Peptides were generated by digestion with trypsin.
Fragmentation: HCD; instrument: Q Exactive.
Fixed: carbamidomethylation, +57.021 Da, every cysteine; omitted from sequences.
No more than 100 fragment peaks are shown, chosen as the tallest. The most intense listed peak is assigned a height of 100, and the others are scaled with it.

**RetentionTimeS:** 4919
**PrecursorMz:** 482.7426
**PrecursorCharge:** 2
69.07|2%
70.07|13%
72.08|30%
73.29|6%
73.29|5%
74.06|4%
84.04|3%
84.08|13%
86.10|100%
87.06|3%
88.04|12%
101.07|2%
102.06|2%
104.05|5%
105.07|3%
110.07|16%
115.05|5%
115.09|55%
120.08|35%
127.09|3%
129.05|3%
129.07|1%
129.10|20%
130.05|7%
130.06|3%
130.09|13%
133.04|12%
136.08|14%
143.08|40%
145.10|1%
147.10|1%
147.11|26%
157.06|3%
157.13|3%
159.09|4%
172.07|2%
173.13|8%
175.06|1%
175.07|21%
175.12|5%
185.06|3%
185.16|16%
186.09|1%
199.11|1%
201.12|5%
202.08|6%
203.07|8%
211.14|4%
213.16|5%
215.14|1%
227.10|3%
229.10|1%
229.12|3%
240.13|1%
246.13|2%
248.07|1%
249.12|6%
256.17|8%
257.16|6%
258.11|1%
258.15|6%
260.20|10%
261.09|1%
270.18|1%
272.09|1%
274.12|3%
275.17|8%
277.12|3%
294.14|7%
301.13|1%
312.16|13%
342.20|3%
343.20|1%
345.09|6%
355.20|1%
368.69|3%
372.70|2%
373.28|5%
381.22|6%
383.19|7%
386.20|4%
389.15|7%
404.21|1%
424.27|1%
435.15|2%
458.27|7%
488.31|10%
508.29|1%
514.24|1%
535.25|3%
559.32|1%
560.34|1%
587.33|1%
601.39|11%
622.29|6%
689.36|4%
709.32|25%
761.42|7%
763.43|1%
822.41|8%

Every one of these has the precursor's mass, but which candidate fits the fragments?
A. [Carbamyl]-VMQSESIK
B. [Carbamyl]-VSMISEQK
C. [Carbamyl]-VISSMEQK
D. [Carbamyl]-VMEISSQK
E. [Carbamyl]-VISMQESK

C ([Carbamyl]-VISSMEQK). b and y ions that find a matching peak: 5 for A, 6 for B, 10 for C, 5 for D and 8 for E.

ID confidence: fairly confident
Peak identities:
- imm V, 72.08
- imm E-H2O, 84.04
- imm K-NH3, 84.08
- imm L/I, 86.10
- imm Q, 101.07
- imm E, 102.06
- imm M, 104.05
- a1, 115.09
- y1-H2O, 129.10
- y1-NH3, 130.09
- b1, 143.08
- y1, 147.11
- int SS-H2O, 157.06
- int IS-CO, 173.13
- int SS, 175.07
- int IS, 201.12
- b2, 256.17
- y2-H2O, 257.16
- int EQ, 258.11
- y2-NH3, 258.15
- int ME, 261.09
- y2, 275.17
- b3, 343.20
- y3-H2O, 386.20
- int MEQ, 389.15
- y3, 404.21
- int SSME, 435.15
- y4, 535.25
- y5, 622.29
- y6, 709.32
- y7, 822.41